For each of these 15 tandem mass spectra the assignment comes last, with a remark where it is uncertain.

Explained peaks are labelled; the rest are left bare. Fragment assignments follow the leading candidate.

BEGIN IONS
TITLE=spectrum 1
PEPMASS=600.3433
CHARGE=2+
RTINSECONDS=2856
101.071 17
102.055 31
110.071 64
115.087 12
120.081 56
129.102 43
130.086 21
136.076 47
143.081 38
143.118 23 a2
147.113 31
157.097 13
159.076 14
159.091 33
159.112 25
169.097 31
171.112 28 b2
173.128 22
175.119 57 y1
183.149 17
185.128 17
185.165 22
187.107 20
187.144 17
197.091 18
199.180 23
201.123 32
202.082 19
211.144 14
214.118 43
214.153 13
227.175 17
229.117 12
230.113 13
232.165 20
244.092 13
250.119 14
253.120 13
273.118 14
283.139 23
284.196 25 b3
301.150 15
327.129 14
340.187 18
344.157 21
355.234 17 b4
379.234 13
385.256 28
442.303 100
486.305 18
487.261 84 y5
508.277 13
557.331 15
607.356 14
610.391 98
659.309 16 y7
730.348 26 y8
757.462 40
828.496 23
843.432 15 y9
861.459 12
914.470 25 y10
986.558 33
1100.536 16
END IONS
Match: AVLALAGDPSGAR as its M+2 isotope
Est. probability: 0.90
Residues whose order the peaks leave open: A1-V2, G7-D8, P9-A12

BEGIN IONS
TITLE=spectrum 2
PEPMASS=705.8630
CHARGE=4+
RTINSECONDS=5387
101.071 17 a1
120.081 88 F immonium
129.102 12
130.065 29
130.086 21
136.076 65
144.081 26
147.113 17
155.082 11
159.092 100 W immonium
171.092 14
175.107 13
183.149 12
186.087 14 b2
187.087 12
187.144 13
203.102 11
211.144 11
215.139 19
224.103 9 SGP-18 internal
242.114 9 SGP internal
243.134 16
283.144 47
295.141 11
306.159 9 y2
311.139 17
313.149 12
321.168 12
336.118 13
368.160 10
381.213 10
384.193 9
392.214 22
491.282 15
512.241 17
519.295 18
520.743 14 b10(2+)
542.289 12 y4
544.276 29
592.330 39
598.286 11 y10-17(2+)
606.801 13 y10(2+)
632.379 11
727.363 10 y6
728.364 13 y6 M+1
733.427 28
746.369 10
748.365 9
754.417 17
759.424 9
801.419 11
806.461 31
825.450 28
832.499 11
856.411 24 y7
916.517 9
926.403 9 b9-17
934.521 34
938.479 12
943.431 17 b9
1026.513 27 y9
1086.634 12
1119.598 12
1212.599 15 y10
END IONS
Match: QGDHFTLSGPLVLEIWGIENAHVMR as its M+1 isotope
Est. probability: 0.90
Residues whose order the peaks leave open: Q1-G2, D3-G9, L11-I15, G17-I18, N20-A21, H22-V23, M24-R25

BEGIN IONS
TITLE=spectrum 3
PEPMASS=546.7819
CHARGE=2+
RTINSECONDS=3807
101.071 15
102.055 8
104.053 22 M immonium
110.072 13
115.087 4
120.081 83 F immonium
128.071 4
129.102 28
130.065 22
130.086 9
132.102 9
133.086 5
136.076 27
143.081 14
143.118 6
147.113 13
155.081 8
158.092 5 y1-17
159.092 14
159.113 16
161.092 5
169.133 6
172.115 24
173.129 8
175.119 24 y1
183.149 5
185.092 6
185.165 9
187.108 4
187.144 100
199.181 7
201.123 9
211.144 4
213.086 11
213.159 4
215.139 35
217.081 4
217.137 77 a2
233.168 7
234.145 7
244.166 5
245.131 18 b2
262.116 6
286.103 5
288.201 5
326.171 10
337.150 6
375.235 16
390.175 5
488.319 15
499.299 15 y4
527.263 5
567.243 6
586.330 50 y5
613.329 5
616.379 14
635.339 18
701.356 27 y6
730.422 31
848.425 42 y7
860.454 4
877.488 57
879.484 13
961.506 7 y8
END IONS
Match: MLFDSPLNR
Est. probability: 0.99
Precursor mass error: +5.4 ppm
Residues whose order the peaks leave open: P6-N8

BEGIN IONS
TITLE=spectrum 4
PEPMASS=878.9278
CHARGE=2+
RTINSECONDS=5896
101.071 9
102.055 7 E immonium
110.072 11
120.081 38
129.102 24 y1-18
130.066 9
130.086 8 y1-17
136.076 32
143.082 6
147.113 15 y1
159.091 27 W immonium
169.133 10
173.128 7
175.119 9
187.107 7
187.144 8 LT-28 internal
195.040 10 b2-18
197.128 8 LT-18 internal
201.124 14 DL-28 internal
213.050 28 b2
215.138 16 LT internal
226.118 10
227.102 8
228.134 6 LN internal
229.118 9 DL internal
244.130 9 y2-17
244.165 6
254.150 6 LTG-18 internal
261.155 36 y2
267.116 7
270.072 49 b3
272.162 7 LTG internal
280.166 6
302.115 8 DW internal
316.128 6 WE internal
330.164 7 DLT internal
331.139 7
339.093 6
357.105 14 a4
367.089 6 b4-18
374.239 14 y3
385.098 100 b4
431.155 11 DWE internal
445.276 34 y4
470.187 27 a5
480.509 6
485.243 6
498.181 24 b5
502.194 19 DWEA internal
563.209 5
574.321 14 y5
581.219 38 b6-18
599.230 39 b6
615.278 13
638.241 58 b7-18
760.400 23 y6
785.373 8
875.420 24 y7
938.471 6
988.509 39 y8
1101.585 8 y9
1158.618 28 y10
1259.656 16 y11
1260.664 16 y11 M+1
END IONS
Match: DN[-17.0265]GDLTGIIDWEALNK
Est. probability: 0.75
Also possible: anything else (0.25)

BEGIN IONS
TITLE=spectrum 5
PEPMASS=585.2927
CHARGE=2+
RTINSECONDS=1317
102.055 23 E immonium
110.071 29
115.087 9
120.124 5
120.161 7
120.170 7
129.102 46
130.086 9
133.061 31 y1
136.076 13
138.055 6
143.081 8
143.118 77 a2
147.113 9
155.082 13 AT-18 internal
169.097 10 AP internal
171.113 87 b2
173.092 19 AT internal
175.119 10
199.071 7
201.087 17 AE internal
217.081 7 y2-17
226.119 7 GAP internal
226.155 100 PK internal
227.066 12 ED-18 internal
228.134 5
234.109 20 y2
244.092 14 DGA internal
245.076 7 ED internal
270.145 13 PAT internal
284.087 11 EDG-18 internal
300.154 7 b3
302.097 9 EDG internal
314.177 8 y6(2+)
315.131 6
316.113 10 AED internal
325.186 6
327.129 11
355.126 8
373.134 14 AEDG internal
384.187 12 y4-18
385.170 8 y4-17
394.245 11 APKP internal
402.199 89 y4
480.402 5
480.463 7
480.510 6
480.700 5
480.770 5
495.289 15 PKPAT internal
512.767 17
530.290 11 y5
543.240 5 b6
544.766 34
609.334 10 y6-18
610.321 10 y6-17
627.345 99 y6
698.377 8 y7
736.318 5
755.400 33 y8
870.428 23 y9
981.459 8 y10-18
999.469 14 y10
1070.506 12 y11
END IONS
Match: VAEDGAPKPATN
Est. probability: 0.99
Precursor mass error: -1.3 ppm
Residues whose order the peaks leave open: P9-A10

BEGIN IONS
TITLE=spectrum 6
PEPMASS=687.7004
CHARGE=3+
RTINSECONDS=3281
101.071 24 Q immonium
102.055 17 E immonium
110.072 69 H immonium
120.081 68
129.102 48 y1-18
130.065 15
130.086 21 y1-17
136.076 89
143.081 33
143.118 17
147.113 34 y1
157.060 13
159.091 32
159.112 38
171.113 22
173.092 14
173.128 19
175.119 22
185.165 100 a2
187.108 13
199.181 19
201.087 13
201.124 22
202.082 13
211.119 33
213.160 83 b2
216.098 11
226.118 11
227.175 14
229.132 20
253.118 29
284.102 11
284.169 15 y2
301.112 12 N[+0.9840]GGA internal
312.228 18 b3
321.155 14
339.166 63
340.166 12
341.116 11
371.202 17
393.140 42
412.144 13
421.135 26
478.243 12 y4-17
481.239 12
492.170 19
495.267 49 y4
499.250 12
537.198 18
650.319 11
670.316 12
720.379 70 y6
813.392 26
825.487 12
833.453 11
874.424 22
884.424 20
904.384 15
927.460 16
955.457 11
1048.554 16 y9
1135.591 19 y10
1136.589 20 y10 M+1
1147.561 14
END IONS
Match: LVVAEN[+0.9840]GGALSSQLPQPNHK as its M+1 isotope
Est. probability: 0.75
Also possible: LVVAENGGALSSQLPQPNHK as its M+2 isotope (0.10)
Either deamidation, or the instrument picked a heavier isotope.

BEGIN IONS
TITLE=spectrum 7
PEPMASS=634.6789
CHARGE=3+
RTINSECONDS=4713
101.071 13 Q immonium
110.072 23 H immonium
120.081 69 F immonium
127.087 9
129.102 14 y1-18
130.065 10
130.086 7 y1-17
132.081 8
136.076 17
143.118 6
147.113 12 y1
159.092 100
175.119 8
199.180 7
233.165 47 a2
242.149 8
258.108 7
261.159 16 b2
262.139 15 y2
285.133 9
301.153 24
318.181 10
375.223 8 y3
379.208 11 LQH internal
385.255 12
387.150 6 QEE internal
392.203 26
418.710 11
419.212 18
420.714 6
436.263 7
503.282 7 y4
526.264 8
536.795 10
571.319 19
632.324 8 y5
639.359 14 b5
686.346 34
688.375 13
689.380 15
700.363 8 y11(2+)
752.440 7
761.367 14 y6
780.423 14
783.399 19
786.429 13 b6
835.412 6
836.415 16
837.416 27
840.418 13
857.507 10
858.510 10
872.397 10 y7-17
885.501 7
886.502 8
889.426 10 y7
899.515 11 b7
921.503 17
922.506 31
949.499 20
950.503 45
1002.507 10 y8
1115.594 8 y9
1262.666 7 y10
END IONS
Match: LFLQHFLLQEEQLDK as its M+1 isotope
Est. probability: 0.99
Residues whose order the peaks leave open: L1-F2, L3-Q4

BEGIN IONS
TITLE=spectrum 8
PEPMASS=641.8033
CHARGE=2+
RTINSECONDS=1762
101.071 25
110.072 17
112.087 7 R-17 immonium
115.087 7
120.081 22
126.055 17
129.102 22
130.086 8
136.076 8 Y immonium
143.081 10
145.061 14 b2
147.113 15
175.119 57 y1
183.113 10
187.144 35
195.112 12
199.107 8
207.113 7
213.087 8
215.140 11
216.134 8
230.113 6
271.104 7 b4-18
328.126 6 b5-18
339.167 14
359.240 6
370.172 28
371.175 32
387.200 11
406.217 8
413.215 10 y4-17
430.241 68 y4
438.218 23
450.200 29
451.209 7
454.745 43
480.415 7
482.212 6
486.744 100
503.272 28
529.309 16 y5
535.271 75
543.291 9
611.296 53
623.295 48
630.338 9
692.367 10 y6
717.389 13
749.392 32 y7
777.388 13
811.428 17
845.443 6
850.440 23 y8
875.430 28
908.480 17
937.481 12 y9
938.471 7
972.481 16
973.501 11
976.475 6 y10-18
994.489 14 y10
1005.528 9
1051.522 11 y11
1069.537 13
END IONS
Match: SGSGGSTGYVPTGR
Est. probability: 0.99
Precursor mass error: -2.3 ppm
Residues whose order the peaks leave open: S1-G2, P11-G13

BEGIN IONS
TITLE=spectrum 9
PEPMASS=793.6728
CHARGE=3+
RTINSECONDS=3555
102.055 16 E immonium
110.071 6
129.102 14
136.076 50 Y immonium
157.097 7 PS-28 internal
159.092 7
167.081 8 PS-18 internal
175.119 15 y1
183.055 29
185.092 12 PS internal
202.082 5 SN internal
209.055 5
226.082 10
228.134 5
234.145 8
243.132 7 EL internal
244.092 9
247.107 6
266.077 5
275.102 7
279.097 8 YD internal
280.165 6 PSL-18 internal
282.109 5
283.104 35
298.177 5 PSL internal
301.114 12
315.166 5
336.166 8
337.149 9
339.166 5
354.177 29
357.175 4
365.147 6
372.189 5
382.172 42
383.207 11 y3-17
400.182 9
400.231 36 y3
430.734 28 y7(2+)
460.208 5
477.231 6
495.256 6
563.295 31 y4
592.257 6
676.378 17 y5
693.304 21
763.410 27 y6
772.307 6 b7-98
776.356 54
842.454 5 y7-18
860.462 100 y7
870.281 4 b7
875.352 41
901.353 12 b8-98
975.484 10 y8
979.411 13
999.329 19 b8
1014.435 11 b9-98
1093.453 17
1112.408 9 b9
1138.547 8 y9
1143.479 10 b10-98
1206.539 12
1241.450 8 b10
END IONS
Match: KESNS[+79.9663]EDELEYDPSLYPQR
Est. probability: 0.55
Also possible: KES[+79.9663]NSEDELEYDPSLYPQR (0.40)
Localization is not certain.

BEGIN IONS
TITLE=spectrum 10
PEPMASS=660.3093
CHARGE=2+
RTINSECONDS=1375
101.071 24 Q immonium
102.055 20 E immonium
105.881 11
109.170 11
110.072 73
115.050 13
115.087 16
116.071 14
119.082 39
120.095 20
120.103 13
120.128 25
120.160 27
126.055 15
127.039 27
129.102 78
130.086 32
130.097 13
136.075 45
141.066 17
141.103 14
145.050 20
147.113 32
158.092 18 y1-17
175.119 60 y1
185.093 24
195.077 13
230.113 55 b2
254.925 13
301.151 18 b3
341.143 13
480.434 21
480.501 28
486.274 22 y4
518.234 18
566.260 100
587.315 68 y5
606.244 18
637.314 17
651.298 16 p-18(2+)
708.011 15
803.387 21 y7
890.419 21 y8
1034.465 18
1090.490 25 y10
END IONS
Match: TQAESTN[+0.9840]TPVDR
Est. probability: 0.98
Precursor mass error: +3.0 ppm
Residues whose order the peaks leave open: T1-Q2, T6-N7, P9-D11

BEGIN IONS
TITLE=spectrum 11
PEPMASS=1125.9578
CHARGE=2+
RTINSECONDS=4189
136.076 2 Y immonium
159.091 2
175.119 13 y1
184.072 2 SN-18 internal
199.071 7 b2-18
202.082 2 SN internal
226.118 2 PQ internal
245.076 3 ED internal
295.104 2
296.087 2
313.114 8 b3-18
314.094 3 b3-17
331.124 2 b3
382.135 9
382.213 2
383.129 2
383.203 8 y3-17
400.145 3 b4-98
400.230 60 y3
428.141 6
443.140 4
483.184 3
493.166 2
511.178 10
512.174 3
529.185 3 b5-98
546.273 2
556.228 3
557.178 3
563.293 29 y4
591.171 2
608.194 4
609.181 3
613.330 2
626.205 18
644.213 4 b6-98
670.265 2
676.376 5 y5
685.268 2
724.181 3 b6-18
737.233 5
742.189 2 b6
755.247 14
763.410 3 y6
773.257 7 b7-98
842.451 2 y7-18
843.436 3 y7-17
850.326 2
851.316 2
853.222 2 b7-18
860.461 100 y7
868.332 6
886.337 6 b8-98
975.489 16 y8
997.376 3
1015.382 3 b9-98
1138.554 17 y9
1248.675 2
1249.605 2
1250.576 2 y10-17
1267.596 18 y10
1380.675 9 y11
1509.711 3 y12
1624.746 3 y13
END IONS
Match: ESNS[+79.9663]EDELEYDPSLYPQR
Est. probability: 0.90
Also possible: ES[+79.9663]NSEDELEYDPSLYPQR (0.05)
Localization is not certain.
Precursor mass error: +0.4 ppm
Residues whose order the peaks leave open: E1-N3, S4-E5, P16-Q17

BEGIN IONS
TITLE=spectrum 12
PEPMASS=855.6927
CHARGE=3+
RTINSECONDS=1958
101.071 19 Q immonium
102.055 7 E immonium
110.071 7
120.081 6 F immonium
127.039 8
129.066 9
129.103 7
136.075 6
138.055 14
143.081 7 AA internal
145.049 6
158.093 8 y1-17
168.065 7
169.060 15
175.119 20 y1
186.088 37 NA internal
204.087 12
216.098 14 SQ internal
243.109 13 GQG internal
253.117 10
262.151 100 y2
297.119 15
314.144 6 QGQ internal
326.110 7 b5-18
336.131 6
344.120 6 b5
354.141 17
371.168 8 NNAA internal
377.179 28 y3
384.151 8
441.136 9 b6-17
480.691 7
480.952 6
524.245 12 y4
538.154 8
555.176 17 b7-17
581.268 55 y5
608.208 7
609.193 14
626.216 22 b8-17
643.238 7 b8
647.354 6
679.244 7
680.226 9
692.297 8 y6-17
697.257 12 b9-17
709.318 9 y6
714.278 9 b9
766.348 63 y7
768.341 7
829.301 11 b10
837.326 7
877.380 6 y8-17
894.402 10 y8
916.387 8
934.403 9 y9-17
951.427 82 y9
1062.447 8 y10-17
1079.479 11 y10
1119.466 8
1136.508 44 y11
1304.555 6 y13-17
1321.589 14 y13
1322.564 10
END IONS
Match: GGGGN[+0.9840]NNAADAESQGQGQGQGQGFDSR
Est. probability: 0.85
Also possible: anything else (0.15)
Precursor mass error: +2.1 ppm
Residues whose order the peaks leave open: G1-N5, N6-A8, A11-Q14, G15-Q16

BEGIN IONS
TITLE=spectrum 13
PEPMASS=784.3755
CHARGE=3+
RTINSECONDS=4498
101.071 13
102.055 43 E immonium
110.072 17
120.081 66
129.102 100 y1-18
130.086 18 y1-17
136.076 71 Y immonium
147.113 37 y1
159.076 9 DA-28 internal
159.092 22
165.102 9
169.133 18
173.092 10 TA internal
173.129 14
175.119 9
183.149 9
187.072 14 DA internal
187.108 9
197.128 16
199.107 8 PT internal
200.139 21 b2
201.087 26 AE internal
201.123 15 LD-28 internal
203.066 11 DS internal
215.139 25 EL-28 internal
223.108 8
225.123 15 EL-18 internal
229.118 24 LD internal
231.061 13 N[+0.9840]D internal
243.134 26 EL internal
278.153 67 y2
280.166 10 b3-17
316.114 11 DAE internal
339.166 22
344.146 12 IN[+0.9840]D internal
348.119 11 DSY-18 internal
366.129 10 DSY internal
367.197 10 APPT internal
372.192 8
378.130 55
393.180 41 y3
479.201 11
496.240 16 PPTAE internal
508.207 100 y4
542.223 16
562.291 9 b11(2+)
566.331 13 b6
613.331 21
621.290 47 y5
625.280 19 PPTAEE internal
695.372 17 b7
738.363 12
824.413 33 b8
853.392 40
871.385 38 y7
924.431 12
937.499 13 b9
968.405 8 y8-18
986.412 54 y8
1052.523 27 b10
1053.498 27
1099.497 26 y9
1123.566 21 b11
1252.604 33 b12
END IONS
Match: KAPPTAEELDAELDSYIN[+0.9840]DMK
Est. probability: 0.90
Precursor mass error: +6.8 ppm
Residues whose order the peaks leave open: K1-A2, P3-A6, S15-Y16

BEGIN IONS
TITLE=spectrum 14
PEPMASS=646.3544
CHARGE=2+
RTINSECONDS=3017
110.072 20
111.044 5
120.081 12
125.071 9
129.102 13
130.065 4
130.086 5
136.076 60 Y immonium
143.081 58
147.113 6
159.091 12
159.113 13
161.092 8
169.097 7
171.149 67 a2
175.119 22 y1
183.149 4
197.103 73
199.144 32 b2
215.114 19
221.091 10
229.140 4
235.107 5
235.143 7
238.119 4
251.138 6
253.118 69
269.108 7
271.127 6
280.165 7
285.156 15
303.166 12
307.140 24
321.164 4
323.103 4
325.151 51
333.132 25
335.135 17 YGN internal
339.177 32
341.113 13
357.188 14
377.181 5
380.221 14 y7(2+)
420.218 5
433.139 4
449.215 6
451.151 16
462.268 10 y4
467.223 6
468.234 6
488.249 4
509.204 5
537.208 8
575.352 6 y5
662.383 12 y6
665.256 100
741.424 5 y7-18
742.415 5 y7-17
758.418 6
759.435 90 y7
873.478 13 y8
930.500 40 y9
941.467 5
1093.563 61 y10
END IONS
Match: VVYGNPSLSSIR
Est. probability: 0.99
Precursor mass error: +0.8 ppm
Residues whose order the peaks leave open: S9-I11

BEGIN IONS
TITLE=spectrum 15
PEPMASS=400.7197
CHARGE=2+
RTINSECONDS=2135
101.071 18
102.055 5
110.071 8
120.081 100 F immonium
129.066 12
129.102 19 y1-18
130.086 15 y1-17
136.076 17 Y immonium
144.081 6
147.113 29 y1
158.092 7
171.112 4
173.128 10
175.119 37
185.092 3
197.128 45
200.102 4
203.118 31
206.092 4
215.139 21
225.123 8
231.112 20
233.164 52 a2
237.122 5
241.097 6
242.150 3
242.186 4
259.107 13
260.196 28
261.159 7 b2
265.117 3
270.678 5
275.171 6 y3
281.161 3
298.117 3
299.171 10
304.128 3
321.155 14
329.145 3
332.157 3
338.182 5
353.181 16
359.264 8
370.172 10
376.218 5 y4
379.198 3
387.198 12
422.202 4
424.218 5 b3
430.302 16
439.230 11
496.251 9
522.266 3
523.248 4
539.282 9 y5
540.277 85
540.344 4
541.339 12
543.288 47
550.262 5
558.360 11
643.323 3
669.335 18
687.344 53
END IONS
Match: FLYTGAK as its M+1 isotope
Est. probability: 0.40
Also possible: anything else (0.60)

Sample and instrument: Biological source: Drosophila melanogaster. The digestion used trypsin. The measurements used Q Exactive as the mass spectrometer and HCD for fragmentation.